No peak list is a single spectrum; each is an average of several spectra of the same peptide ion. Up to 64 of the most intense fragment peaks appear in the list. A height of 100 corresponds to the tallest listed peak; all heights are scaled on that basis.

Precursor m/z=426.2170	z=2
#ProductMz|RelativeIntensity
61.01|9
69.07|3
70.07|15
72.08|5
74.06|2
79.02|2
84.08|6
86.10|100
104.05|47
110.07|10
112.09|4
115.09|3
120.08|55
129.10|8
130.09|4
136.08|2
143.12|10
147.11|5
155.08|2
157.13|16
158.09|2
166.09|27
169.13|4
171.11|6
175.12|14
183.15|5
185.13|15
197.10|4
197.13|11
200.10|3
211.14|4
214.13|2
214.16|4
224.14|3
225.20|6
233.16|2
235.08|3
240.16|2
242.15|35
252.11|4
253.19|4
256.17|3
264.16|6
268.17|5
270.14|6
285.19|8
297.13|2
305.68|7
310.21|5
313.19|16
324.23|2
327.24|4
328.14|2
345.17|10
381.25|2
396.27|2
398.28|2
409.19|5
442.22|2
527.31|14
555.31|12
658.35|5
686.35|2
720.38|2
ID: MGRPLMF
Reliability: very strong, 99%
Modified residues: none; Chemical formula: C38H62N10O8S2; Theoretical neutral mass: 850.4194 Da; Organism: Escherichia coli; Residues the ladder does not order: G2-R3
Fragment annotation: Imm-P 70.07 | Imm-L/I 86.10 | Imm-M 104.05 | Imm-R-NH3 112.09 | Imm-F 120.08 | y1 166.09 | int(PL-CO) 183.15 | int(PL) 211.14 | int(GR) 214.13 | y2 297.13 | b3-NH3 328.14 | b3 345.17 | b4 442.22 | a5 527.31 | b5 555.31 | a6 658.35 | b6 686.35 | y6 720.38

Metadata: Organism of origin: Escherichia coli. Method used for fragmentation: HCD.